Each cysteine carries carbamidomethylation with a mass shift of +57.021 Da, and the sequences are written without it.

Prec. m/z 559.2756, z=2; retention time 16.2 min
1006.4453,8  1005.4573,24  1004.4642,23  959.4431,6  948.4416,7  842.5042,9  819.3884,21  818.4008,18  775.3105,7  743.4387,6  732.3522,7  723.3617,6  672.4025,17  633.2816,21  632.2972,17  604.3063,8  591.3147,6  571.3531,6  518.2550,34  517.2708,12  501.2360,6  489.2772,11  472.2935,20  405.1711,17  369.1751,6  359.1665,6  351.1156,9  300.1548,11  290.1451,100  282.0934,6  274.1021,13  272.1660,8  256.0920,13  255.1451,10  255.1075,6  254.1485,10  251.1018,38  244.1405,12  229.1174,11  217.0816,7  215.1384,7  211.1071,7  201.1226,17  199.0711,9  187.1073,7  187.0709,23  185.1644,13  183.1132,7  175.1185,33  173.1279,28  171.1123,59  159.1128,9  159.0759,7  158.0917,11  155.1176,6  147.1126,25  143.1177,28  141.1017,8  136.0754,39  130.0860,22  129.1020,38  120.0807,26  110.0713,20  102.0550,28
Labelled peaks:
102.0550,imm(E)
143.1177,a2
158.0917,y1-NH3
171.1123,b2
175.1185,y1
256.0920,internal GES-H2O
274.1021,internal GES
290.1451,y2
300.1548,b3
369.1751,b4-H2O
517.2708,y4
632.2972,y5
818.4008,y7
1004.4642,y9
Best candidate: LGESVDLNS(fo)R (0.80) / something unlisted (0.20)
Precursor neutral mass: 1116.537 Da

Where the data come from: Taxon: Mus musculus. Peptides were generated by digestion with trypsin. Spectra were acquired by HCD fragmentation; the instrument was Q Exactive HF.